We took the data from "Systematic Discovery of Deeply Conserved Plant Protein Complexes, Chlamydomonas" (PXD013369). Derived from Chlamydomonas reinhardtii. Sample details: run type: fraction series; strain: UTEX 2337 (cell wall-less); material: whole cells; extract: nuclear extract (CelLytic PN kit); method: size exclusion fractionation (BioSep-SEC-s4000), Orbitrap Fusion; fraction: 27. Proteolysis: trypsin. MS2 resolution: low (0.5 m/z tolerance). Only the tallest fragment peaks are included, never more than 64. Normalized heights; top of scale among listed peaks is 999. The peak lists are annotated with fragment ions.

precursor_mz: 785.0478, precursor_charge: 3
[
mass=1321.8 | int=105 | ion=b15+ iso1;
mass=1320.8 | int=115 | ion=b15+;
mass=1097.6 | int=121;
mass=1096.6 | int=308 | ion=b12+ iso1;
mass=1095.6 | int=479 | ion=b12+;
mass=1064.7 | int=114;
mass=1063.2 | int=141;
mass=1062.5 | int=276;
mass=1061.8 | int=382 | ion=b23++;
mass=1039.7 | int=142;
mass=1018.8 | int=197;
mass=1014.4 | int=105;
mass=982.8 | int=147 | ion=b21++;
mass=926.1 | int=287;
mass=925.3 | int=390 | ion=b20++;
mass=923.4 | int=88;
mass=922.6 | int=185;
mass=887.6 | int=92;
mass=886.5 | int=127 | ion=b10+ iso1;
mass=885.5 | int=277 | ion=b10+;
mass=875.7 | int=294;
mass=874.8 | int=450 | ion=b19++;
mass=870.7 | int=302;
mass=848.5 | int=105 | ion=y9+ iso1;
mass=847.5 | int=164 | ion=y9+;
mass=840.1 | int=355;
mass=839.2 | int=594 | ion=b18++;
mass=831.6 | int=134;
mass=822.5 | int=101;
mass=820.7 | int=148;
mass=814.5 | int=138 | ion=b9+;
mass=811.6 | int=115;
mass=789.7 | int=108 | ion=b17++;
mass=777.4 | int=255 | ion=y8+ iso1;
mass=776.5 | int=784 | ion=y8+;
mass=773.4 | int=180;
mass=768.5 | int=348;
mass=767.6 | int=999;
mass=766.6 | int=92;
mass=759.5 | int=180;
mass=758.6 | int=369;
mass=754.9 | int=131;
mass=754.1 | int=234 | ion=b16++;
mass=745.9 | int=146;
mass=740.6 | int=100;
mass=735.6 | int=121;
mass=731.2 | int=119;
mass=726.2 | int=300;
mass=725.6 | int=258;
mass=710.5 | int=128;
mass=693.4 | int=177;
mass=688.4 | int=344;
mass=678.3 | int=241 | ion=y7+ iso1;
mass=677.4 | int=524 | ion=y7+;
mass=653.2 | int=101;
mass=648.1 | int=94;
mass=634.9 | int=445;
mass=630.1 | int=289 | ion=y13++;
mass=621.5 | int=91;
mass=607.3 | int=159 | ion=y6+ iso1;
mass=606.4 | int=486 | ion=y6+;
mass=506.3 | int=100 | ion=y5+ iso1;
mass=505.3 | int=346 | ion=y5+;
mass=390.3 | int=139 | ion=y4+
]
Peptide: AMAPAGGEEAPLPAGWAVATDASGR [90%]
Modifications: none | Molecular formula: C101H157N29O34S | Precursor mass error: +2.0 ppm | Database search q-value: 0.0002 | From protein: Uncharacterized protein (CHLRE_12g486050v5, A0A2K3D2E9) | Protein's organism: Chlamydomonas reinhardtii | Order not fixed by the main ion series: A1-E9, P11-L12, P13-G15, A22-S23, G24-R25